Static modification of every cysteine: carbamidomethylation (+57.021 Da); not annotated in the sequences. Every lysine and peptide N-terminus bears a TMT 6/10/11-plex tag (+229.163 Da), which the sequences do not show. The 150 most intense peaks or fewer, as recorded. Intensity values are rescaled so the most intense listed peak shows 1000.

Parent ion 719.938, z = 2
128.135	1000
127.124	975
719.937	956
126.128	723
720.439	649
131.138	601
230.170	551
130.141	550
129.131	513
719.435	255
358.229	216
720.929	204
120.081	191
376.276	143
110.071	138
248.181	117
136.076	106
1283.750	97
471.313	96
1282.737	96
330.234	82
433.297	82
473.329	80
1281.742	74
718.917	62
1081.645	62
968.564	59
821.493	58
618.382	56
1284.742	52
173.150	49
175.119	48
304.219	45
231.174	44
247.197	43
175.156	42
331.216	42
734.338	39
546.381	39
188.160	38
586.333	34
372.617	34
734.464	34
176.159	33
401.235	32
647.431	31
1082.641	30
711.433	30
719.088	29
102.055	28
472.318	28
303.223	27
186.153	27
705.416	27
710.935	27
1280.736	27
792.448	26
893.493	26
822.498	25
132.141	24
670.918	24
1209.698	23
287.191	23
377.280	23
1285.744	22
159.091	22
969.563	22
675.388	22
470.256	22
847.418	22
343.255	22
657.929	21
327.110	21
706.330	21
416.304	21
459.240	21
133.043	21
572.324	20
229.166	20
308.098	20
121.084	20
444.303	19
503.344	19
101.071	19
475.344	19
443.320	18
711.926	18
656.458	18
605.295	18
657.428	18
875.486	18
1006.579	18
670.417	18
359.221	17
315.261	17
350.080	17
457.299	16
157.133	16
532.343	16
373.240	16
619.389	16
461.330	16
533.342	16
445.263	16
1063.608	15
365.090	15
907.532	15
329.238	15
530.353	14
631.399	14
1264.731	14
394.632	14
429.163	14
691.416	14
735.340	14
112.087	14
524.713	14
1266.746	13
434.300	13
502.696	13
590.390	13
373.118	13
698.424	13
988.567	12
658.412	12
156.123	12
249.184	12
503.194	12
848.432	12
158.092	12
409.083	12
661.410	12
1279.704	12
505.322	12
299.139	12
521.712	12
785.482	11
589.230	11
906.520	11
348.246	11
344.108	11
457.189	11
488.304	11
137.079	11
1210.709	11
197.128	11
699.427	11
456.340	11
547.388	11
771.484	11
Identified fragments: 376.276 y1, 433.297 y2, 546.381 y3, 647.431 y4, 734.464 y5, 821.493 y6, 968.564 y7, 1081.645 y8, 358.229 b1, 471.313 b2, 618.382 b3, 705.416 b4, 792.448 b5, 893.493 b6, 1006.579 b7, 1063.608 b8, 359.221 y5-NH3 2+, 875.486 b6-H2O, 988.567 b7-H2O, 330.234 a1, 443.320 a2, 590.390 a3, 710.935 precursor-H2O 2+, 719.937 precursor 2+, 101.071 imm Q, 120.081 imm F, 230.170 tag ion, 126.128 reporter, 127.124 reporter, 128.135 reporter, 129.131 reporter, 130.141 reporter, 131.138 reporter, 121.084 imm F M+1, 132.141 reporter M+1, 231.174 tag ion M+1, 377.280 y1 M+1, 434.300 y2 M+1, 472.318 b2 M+1, 547.388 y3 M+1, 619.389 b3 M+1, 711.433 precursor-H2O 2+ M+1, 720.439 precursor 2+ M+1, 822.498 y6 M+1, 969.563 y7 M+1, 1082.641 y8 M+1
Matches:
  QLFSSTLGK, probability 0.99
Molecular formula: C60[13C]8H113N13[15N]2O18
Calculated monoisotopic mass: 1437.8597 Da
Intensity explained: 73%
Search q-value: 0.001
Observed mass: 1437.861 Da
Peptide ends: one end was not made by the enzyme
Residues the ladder does not order: none

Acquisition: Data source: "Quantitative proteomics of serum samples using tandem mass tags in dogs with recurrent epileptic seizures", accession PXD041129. Source organism: Canis lupus. Recorded for this sample: material: serum. Digestion of the proteins employed trypsin. Data acquired on Q Exactive.